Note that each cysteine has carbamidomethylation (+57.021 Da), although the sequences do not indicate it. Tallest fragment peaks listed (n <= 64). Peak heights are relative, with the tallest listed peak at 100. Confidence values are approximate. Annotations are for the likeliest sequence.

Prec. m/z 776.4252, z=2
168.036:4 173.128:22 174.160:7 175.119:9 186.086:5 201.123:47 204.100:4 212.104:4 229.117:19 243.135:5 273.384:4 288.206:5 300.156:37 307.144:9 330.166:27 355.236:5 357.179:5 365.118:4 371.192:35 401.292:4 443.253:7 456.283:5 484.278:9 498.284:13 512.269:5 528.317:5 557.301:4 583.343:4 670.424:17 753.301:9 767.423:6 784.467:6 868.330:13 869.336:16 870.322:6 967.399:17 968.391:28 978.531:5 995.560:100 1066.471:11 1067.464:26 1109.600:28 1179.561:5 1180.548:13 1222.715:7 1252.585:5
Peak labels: 175.12 (y1 +R), 288.21 (y2 +L), 401.29 (y3 +I), 670.42 (y6 +PTA), 784.47 (y7 +N), 995.56 (y9 +PN), 498.28 (y9^2), 1109.60 (y10 +N), 201.12 (b2 +SL), 330.17 (b3 +E), 443.25 (b4 +L), 557.30 (b5 +N), 978.53 (y9-NH3), 173.13 (a2), 767.42 (prec-H2O^2), 212.10 (internal NP), 243.14 (internal LE), 357.18 (internal ELN)
Sequence: SLELNPNNPTAILR, probability 99%
Calculated mass: 1550.8417 Da; Mass error: -3.7 ppm; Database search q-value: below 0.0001; Protein: Protein SGT1 homolog (Sugt1, A0A8C2MWC2); Taxon: Cricetulus griseus; Measured neutral mass: 1550.836 Da; Order taken from the database: S1-L2, P6-N7, P9-A11

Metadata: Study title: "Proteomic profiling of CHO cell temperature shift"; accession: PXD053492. This sample is of Cricetulus griseus origin. Recorded for this sample: strain: CHO-K1 (monoclonal antibody producing); material: cells; medium: SFM-II; treatment: 37 °C (no shift). Proteins were cut into peptides with trypsin. Tandem mass spectra were obtained on Orbitrap Eclipse by means of HCD fragmentation.